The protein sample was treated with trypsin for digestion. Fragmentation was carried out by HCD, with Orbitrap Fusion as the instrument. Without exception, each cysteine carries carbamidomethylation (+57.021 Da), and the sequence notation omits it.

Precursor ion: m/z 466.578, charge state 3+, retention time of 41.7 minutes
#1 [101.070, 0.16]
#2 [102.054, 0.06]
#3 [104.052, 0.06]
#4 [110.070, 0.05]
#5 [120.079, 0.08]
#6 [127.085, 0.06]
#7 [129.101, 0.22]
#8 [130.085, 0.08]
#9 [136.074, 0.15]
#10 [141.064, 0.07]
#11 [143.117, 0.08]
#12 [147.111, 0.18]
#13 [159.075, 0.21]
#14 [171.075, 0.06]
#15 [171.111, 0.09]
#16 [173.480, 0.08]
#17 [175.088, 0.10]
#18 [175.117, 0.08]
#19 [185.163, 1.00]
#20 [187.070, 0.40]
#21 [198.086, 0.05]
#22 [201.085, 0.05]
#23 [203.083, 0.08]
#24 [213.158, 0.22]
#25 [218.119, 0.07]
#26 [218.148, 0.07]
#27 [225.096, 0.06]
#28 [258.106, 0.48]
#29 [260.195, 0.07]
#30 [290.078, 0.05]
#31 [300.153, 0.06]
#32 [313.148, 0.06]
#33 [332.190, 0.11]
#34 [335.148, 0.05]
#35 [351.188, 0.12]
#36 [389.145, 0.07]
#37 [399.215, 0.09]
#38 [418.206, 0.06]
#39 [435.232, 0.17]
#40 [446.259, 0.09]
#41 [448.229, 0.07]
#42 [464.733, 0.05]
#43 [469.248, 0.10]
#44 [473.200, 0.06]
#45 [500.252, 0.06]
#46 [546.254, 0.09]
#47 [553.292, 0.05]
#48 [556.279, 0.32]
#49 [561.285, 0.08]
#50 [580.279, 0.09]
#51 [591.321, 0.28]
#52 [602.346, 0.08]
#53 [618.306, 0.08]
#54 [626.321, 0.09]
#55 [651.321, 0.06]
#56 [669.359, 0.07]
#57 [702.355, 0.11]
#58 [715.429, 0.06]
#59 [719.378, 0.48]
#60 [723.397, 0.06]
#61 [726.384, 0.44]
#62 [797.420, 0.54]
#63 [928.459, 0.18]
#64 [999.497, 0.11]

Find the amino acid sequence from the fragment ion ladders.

A neutral mass of 1396.712 Da follows from the precursor at m/z 466.578 with charge 3+.

Starting from water plus a proton (19.018), the y series reads from the C-terminus:
y1 147.111: +128.093 = K
y2 218.148: +71.037 = A
y3 332.190: +114.042 = N
y4 469.248: +137.058 = H
y5 556.279: +87.031 = S
y6 669.359: +113.080 = L/I
y7 726.384: +57.025 = G
y8 797.420: +71.036 = A
y9 928.459: +131.039 = M
y10 999.497: +71.038 = A
From the end of the y ladder to the whole peptide (MH+): 398.22 = unidentified residues

These singly charged ions give only part of the sequence: (398.22 Da)AMAGLSHNAK. Leu and Ile weigh the same, so both are written L.

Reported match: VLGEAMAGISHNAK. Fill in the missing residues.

VLGE weighs 398.217, for the gap of 398.22.
Calculated mass 1396.713 Da; observed 1396.712 Da.

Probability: 0.99
Fragment ions:
- 147.111: y1
- 218.148: y2
- 332.190: y3
- 469.248: y4
- 556.279: y5
- 669.359: y6
- 726.384: y7
- 797.420: y8
- 399.215: y8^2
- 928.459: y9
- 464.733: y9^2
- 999.497: y10
- 500.252: y10^2
- 213.158: b2
- 129.101: y1-18
- 130.085: y1-17
- 185.163: a2
- 143.117: internal LG-28
- 159.075: internal GE-28
- 171.111: internal LG
- 175.088: internal AM-28
- 187.070: internal GE
- 201.085: internal EA
- 203.083: internal AM
- 225.096: internal SH
- 258.106: internal GEA
- 300.153: internal LGE
- 389.145: internal GEAM
- 102.054: imm(E)
- 104.052: imm(M)
- 110.070: imm(H)